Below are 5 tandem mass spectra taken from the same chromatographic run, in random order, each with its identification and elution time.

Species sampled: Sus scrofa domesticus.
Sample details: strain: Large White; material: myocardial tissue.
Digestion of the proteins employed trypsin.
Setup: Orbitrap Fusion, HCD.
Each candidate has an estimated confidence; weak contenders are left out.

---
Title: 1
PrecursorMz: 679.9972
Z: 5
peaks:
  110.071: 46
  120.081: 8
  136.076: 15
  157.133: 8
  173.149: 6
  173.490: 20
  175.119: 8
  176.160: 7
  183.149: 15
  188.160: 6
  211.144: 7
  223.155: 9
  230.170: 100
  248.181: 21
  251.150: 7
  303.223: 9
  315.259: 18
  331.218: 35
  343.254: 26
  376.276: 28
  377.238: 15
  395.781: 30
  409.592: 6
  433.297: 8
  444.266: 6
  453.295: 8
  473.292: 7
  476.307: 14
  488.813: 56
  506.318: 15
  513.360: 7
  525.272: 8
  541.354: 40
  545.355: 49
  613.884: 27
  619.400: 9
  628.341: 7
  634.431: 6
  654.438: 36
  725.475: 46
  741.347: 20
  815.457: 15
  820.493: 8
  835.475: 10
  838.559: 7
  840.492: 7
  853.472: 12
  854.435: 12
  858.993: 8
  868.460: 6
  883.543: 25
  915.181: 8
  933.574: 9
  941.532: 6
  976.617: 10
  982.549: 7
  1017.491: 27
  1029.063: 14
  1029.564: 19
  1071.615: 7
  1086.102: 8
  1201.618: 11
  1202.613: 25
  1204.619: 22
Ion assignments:
  230.170 intact tag
  488.813 y5++
  545.355 y6++
  725.475 b5+
  110.071 immonium H
  541.354 b3+
  654.438 b4+
  331.218 b1+
  395.781 y3++
  376.276 y1+
  613.884 y7++
  1029.564 b17++ M+1
  183.149 internal-PI-CO
  815.457 y18+++
  1029.063 b17++
  853.472 y19+++
  976.617 y5+
  303.223 a1+
  223.155 internal-LH-CO
  453.295 y4++
  858.993 b14++
  433.297 y2+
  251.150 internal-LH
  473.292 internal-DK[TMT6plex]
  211.144 internal-PI
  513.360 a3+
  838.559 b6+
  840.492 y11++
  409.592 y7+++
Candidate: [TMT6plex]-TPILAINPIDRPGEPENLHIADK[TMT6plex]GK[TMT6plex]
Confidence in the match: 99%
Eluted at 125.3 min

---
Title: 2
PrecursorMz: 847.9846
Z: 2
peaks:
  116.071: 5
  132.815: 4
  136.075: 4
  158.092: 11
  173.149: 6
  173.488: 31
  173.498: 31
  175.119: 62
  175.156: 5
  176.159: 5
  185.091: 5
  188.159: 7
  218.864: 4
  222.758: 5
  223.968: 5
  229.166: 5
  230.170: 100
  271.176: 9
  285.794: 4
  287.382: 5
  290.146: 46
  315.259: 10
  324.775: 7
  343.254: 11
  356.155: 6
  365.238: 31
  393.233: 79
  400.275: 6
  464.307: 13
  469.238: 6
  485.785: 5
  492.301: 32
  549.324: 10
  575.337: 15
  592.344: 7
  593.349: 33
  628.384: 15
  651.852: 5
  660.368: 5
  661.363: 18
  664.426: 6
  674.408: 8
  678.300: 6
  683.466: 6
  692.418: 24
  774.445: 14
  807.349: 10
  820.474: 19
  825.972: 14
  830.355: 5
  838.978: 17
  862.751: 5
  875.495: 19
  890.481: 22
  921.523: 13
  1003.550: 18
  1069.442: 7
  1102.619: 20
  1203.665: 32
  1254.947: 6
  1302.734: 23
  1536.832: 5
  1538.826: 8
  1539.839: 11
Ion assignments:
  230.170 intact tag
  393.233 b1+
  175.119 y1+
  593.349 b3+
  1203.665 y12+
  492.301 b2+
  365.238 a1+
  692.418 b4+
  1302.734 y13+
  1102.619 y11+
  875.495 y9+
  820.474 b5+
  661.363 y7+
  1003.550 y10+
  838.978 precursor-H2O++
  575.337 b3-H2O+
  774.445 y8+
  921.523 b6+
  464.307 a2+
  158.092 y1-NH3+
  271.176 y2-NH3+
  674.408 b4-H2O+
  664.426 a4+
  136.075 immonium Y
Candidate: [TMT6plex]-YVTVQTISGTGALR
Confidence in the match: 99%
Eluted at 106.8 min

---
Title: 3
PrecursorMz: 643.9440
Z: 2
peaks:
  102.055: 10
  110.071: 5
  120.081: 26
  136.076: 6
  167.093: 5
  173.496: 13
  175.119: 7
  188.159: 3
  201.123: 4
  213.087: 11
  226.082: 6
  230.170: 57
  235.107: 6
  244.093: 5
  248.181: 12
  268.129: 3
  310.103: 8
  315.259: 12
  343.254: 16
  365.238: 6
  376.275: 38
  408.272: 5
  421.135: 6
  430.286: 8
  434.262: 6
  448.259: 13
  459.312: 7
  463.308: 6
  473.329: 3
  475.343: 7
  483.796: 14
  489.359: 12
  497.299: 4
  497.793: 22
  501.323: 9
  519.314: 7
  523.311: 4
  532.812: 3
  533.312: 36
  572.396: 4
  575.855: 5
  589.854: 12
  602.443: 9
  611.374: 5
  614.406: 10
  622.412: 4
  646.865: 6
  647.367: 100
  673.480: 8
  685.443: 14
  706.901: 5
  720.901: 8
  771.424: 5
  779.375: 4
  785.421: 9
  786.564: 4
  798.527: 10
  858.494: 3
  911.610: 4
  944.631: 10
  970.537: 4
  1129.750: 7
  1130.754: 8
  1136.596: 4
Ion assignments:
  230.170 intact tag
  376.275 y1+
  343.254 b1+
  685.443 b5+
  315.259 a1+
  489.359 y2+
  944.631 y7+
  798.527 b6+
  614.406 b4+
  602.443 y3+
  501.323 b3+
  673.480 y4+
  430.286 b2+
  911.610 b7+
  786.564 y5+
  473.329 a3+
Candidate: [TMT6plex]-ISALALLK[TMT6plex]
Confidence in the match: 99%
Eluted at 182.0 min

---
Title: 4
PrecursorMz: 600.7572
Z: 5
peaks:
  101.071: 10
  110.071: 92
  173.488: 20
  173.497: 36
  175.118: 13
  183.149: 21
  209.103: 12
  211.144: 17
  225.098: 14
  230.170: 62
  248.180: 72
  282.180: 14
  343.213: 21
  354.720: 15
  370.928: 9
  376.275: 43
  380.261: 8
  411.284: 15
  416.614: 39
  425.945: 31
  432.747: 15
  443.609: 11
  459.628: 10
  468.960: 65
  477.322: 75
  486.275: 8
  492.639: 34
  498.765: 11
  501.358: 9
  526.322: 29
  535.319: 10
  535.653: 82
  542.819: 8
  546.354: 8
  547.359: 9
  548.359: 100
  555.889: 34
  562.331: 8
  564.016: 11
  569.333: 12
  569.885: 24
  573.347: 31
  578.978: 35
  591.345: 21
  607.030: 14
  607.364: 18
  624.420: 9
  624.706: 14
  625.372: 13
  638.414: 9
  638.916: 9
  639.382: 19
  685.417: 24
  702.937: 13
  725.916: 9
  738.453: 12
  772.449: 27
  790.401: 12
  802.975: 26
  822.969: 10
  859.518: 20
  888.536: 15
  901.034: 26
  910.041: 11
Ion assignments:
  548.359 y3+
  110.071 immonium H
  535.653 b8+++
  477.322 y2+
  468.960 b6+++
  230.170 intact tag
  376.275 y1+
  492.639 b7+++
  425.945 b5+++
  573.347 b9+++
  772.449 y5+
  802.975 b8++
  901.034 b10-H2O++
  685.417 y4+
  569.885 b4++
  591.345 y9++
  183.149 internal-PL-CO
  343.213 y4++
  859.518 b9++
  639.382 b11+++
  607.364 b10+++ M+1
  211.144 internal-PL
  607.030 b10+++
  225.098 internal-SH
  282.180 internal-PLA
  702.937 b6++
  738.453 b7++
  209.103 internal-HA
  910.041 b10++
  101.071 immonium Q
  501.358 b3++
  638.916 b5++ M+1
  638.414 b5++
  380.261 b4+++
  542.819 y8++
  486.275 y7++
Candidate: [TMT6plex]-K[TMT6plex]K[TMT6plex]GHHEAELTPLAQSHATK[TMT6plex]
Confidence in the match: 99%
Eluted at 34.0 min

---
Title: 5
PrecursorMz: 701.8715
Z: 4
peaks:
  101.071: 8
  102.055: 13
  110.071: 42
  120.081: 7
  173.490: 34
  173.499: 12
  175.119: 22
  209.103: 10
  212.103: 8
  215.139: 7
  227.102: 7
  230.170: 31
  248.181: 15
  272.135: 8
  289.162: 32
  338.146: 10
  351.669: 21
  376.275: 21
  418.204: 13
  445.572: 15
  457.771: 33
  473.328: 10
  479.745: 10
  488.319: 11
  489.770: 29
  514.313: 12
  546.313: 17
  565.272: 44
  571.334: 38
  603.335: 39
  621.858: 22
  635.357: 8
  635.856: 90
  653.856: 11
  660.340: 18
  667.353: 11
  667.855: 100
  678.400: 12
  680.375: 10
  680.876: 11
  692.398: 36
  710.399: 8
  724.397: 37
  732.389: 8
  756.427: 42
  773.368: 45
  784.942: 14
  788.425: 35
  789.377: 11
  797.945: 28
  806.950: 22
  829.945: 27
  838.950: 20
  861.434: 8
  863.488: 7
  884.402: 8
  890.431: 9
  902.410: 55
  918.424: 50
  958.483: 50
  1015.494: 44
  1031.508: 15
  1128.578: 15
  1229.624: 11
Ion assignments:
  667.855 b7++
  902.410 y7+
  773.368 y6+
  565.272 y4+
  1015.494 y8+
  110.071 immonium H
  603.335 b6++
  724.397 b8++
  788.425 b9++
  289.162 y2+
  230.170 intact tag
  489.770 b4++
  829.945 b10-H2O++
  175.119 y1+
  351.669 y5++
  838.950 b10++
  546.313 b5++
  1128.578 y9+
  102.055 immonium E
  418.204 y3+
  1229.624 y10+
  209.103 internal-AH
  338.146 internal-EAH
  101.071 immonium Q
  272.135 y2-NH3+
  884.402 y7-H2O+
  215.139 internal-TL
  120.081 immonium F
Candidate: [TMT6plex]-M[Oxidation]EK[TMT6plex]DLNELQTLIEAHFENR
Confidence in the match: 99%
Eluted at 176.9 min